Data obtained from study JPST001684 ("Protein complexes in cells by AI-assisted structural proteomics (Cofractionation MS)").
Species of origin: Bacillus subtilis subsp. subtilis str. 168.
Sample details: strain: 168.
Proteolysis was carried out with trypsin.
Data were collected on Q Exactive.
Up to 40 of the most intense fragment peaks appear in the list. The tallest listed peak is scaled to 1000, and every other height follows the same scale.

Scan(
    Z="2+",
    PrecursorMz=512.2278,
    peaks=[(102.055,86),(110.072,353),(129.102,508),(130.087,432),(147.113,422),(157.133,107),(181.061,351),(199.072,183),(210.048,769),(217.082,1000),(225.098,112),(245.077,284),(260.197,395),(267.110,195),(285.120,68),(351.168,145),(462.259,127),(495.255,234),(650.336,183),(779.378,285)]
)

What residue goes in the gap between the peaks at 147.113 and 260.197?
The match is leucine or isoleucine (L/I): gap 113.084, residue mass 113.084.

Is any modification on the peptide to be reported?
The answer is no.

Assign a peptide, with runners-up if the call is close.
1. DEESTSDLK [99%]

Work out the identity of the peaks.
102.06: imm E, 129.10: y1-H2O, 130.09: y1-NH3, 147.11: y1, 217.08: a2, 245.08: b2, 260.20: y2, 462.26: y4, 650.34: y6, 779.38: y7